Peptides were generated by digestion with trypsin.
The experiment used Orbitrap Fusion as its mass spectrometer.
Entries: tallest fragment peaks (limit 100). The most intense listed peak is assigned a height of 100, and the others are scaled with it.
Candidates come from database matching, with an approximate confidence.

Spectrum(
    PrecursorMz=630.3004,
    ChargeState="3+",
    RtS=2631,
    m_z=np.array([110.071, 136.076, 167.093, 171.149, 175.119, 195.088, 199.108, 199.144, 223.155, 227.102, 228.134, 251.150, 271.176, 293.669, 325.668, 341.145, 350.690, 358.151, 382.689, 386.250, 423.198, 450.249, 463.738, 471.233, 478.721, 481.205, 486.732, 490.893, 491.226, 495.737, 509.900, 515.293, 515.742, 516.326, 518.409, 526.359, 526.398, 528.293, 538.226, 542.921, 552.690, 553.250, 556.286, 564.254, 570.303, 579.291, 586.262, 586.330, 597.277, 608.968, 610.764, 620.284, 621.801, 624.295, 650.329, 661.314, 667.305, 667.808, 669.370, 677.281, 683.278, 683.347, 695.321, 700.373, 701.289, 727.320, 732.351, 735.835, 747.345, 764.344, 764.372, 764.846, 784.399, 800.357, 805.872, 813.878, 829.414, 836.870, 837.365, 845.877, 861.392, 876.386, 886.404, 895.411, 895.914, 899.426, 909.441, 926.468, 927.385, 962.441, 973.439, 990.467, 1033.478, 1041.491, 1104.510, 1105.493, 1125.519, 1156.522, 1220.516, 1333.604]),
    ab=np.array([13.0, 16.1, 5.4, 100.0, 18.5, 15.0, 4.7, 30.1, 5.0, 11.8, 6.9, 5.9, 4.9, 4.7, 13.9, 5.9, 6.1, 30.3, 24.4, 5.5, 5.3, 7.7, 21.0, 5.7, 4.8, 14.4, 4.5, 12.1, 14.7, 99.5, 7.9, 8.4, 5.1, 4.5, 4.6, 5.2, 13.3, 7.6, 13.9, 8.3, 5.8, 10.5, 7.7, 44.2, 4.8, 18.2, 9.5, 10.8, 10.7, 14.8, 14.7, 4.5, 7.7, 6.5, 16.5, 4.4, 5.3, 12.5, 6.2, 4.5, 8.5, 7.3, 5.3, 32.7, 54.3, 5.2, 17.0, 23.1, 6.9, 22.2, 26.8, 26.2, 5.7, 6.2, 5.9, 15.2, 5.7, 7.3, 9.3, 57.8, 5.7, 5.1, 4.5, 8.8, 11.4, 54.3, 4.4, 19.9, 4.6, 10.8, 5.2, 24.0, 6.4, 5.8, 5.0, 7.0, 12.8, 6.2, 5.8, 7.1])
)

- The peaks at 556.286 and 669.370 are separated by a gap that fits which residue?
  Here the gap is 113.084, a match for leucine or isoleucine (L/I) with its residue mass of 113.084.

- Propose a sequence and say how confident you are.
  VVYGHLDDPENAEM[Oxidation]KR
Posterior probability: 0.99

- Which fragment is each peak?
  {"imm(H)": 110.07, "imm(Y)": 136.08, "internal GH-CO": 167.09, "a2": 171.15, "y1": 175.12, "internal GH": 195.09, "internal PE-CO": 199.11, "b2": 199.14, "internal HL-CO": 223.16, "internal PE": 227.10, "internal HL": 251.15, "y5-CH4SO^2+": 293.67, "y5^2+": 325.67, "internal PEN": 341.15, "y6-CH4SO^2+": 350.69, "internal YGH": 358.15, "y6^2+": 382.69, "y3-CH4SO": 386.25, "internal GHLD": 423.20, "y3": 450.25, "y8-CH4SO^2+": 463.74, "internal YGHL": 471.23, "internal HLDD": 481.21, "y8-H2O^2+": 486.73, "y8^2+": 495.74, "y13^3+": 509.90, "y4-CH4SO": 515.29, "a5": 528.29, "y9^2+": 553.25, "b5": 556.29, "y14^3+": 564.25, "y4": 579.29, "y5-CH4SO": 586.33, "y15^3+": 597.28, "precursor-CH4SO^3+": 608.97, "y10^2+": 610.76, "b11^2+": 620.28, "precursor-H2O^3+": 624.30, "y5": 650.33, "y11^2+": 667.31, "b6": 669.37, "y6-CH4SO": 700.37, "y12-NH3^2+": 727.32, "y13-CH4SO^2+": 732.35, "y12^2+": 735.84, "y6-NH3": 747.35, "y13^2+": 764.34, "y6": 764.37, "y13^2+ isotope": 764.85, "b7": 784.40, "y14-CH4SO^2+": 813.88, "y7-CH4SO": 829.41, "y14-H2O^2+": 836.87, "y14-NH3^2+": 837.37, "y14^2+": 845.88, "y7-NH3": 876.39, "y15-H2O^2+": 886.40, "y15^2+": 895.41, "y15^2+ isotope": 895.91, "b8": 899.43, "y8-CH4SO": 926.47, "y8-NH3": 973.44, "y8": 990.47, "y9-CH4SO": 1041.49, "y9": 1105.49, "b10": 1125.52, "y10-CH4SO": 1156.52, "y10": 1220.52, "y11": 1333.60}